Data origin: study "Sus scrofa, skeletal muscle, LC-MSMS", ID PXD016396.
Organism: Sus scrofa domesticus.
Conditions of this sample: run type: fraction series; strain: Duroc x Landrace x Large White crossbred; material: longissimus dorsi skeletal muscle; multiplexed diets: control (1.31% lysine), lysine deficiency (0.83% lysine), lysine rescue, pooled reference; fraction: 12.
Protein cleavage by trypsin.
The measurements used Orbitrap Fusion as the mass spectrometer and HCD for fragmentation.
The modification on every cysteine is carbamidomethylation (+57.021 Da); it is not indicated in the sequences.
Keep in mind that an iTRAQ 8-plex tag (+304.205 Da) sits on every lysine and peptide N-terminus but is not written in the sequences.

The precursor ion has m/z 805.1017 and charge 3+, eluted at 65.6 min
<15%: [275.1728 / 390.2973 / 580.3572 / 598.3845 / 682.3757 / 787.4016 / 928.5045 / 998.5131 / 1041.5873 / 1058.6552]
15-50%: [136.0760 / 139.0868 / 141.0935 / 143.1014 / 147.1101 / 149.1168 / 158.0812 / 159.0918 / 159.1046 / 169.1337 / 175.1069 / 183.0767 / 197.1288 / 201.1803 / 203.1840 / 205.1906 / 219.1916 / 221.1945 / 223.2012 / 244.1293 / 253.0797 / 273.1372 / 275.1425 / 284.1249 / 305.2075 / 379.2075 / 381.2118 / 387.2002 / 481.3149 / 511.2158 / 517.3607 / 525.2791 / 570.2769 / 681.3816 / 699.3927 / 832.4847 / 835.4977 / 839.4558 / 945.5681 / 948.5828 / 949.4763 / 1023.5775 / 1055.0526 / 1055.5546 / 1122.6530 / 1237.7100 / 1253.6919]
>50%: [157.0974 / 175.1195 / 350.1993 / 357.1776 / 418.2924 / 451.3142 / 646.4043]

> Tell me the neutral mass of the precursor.
(m/z − 1.00728) × 3 = 2412.283 Da.

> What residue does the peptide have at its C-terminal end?
Arginine (R)

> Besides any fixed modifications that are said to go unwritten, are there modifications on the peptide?
No.

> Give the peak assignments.
mz,ion
175.1195,y1
387.2002,y3
699.3927,y6
350.1993,y6^2
998.5131,y17^2
418.2924,b1
517.3607,b2
646.4043,b3
832.4847,b4
945.5681,b5
1058.6552,b6
525.2791,y4-H2O
681.3816,y6-H2O
682.3757,y6-NH3
390.2973,a1
159.0918,imm W

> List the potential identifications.
LVEWIIVQCGPDVGRPDR
Conf.: 0.99

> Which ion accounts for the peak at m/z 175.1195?
Ion y1 is the peak at m/z 175.1195: the last residue (R), charge 1+.

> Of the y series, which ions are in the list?
y1, y3, y6 and y17.

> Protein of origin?
Transgelin (TAGLN, A0A8D0K2G7), residues 68 to 85; the same sequence is also encoded elsewhere (other genes: 4).

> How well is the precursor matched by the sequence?
-2.4 ppm, based on a calculated m/z of 805.1036.